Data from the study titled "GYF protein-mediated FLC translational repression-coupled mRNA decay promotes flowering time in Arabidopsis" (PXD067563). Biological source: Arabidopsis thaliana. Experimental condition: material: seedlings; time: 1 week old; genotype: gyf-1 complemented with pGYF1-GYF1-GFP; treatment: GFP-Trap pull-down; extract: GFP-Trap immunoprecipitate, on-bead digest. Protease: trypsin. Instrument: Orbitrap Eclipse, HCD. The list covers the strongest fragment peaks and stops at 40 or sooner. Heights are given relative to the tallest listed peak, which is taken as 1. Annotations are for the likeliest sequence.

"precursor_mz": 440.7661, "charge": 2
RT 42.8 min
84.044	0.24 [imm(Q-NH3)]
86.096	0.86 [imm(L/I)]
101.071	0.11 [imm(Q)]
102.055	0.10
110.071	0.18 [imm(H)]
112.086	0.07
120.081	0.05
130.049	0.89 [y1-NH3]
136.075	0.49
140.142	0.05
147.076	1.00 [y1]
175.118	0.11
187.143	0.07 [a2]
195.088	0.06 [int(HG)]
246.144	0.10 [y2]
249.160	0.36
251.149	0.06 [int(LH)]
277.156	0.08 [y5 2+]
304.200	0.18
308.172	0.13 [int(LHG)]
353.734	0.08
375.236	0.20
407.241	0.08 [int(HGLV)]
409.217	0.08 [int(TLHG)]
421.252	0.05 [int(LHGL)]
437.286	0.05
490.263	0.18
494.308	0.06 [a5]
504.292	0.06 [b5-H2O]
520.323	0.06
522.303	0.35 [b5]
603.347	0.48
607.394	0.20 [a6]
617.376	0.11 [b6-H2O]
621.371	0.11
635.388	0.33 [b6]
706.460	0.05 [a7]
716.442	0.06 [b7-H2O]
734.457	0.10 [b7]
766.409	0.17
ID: LTLHGLVQ, strong
Molecular formula: C40H69N11O11
Theoretical neutral mass: 879.5178 Da
Precursor neutral mass: 879.518 Da
Order not fixed by the main ion series: L1-L3, H4-G5